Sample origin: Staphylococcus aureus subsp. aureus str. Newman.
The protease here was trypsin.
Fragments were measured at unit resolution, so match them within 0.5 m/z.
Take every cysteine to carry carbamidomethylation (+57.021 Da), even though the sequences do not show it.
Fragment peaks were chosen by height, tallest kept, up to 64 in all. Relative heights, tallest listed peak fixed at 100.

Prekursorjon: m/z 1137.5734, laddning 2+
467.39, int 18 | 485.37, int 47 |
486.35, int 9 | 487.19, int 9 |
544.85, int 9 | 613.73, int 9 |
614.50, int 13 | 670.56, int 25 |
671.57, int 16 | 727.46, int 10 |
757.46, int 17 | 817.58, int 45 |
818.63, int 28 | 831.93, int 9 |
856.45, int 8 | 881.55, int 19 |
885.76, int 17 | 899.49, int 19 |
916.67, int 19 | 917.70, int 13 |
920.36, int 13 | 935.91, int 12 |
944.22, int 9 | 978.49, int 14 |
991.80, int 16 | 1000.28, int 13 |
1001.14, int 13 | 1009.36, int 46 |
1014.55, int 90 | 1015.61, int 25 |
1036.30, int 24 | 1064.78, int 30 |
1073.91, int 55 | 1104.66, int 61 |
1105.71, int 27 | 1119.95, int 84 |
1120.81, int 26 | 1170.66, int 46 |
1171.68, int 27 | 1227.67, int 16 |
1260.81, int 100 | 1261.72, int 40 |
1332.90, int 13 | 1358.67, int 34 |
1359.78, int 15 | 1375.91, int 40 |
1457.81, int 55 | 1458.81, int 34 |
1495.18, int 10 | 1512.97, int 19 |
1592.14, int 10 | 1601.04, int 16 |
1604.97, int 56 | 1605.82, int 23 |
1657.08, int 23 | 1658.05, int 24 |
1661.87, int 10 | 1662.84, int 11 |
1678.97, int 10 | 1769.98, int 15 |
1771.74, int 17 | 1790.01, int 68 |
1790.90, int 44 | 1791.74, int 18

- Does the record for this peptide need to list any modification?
  The answer is no.

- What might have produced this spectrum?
  GTVCSLGSHDGVGMVFGKPIAGK
Chance of being right: 0.99
Other contenders: none in contention

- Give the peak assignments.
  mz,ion
467.39,y5-H2O+
485.37,y5+
486.35,y5+ 13C
614.50,b13++
670.56,y7+
817.58,y8+
818.63,y8+ 13C
881.55,b9-H2O+
885.76,y18++
899.49,b9+
916.67,y9+
917.70,y9+ 13C
944.22,b19++
1009.36,y20++
1014.55,b10+
1015.61,b10+ 13C
1036.30,b21++
1064.78,b22++
1104.66,y11+
1105.71,y11+ 13C
1170.66,b12+
1171.68,b12+ 13C
1227.67,b13+
1260.81,y13+
1261.72,y13+ 13C
1358.67,b14+
1359.78,b14+ 13C
1375.91,y14+
1457.81,b15+
1458.81,b15+ 13C
1512.97,y15+
1604.97,b16+
1605.82,b16+ 13C
1657.08,y17+
1658.05,y17+ 13C
1661.87,b17+
1662.84,b17+ 13C
1769.98,y18+
1790.01,b18+
1790.90,b18+ 13C